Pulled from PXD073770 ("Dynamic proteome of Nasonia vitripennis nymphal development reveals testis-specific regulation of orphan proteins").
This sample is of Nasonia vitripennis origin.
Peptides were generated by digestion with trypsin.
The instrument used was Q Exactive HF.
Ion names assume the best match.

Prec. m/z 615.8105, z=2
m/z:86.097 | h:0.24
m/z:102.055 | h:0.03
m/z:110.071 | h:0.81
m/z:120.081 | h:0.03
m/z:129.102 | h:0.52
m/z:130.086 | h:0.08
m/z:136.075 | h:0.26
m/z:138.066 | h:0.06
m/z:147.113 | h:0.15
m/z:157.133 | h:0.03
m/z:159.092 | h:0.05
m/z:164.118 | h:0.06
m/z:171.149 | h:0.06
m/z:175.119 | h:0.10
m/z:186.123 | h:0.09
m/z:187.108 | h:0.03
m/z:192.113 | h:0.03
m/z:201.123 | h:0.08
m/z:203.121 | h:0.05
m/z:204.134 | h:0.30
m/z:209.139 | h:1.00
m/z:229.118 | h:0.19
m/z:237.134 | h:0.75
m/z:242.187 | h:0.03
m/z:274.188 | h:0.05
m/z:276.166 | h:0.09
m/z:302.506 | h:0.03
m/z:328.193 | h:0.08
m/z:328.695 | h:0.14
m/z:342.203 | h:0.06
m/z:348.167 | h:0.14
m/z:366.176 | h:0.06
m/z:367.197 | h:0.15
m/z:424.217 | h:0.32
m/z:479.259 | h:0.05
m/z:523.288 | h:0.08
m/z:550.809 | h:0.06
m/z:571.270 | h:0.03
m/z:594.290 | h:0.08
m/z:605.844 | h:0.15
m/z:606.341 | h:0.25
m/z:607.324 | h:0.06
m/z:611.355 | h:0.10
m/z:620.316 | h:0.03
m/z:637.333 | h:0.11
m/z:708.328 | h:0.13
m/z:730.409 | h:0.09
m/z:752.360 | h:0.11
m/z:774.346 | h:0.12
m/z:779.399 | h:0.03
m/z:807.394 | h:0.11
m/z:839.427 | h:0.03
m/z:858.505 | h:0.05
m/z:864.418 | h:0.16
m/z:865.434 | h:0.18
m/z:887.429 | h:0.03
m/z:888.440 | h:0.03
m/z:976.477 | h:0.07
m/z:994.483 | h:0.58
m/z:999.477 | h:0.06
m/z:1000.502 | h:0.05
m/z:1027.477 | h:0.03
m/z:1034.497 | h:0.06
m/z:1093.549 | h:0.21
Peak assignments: y(1) +K 147.11, y(2) +G 204.13, y(3) +Y 367.20, y(4) +G 424.22, y(5) +V 523.29, y(6) +N 637.33, y(7) +D 752.36, y(8) +L 865.43, y(9) +E 994.48, y(10) +V 1093.55, b(2) +HV 237.13, b(3) +E 366.18, b(4) +L 479.26, b(5) +D 594.29, b(6) +N 708.33, b(7) +V 807.39, b(8) +G 864.42, b(9) +Y 1027.48, y(1)-18 129.10, y(1)-17 130.09, y(2)-18 186.12, y(2)-17 187.11, y(9)-18 976.48, b(3)-18 348.17, a(2) 209.14, a(7) 779.40, int(VE-28) 201.12, int(VE) 229.12, int(VEL) 342.20, imm. L/I 86.10, imm. E 102.06, imm. H 110.07, imm. Y 136.08
Best candidate: HVELDNVGYGK 99%
Modified residues: none
Chemical formula: C54H83N15O18
Monoisotopic mass: 1229.6041 Da
Precursor error: +1.9 ppm
Share of listed intensity explained: 77%
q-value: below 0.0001
Observed mass: 1229.606 Da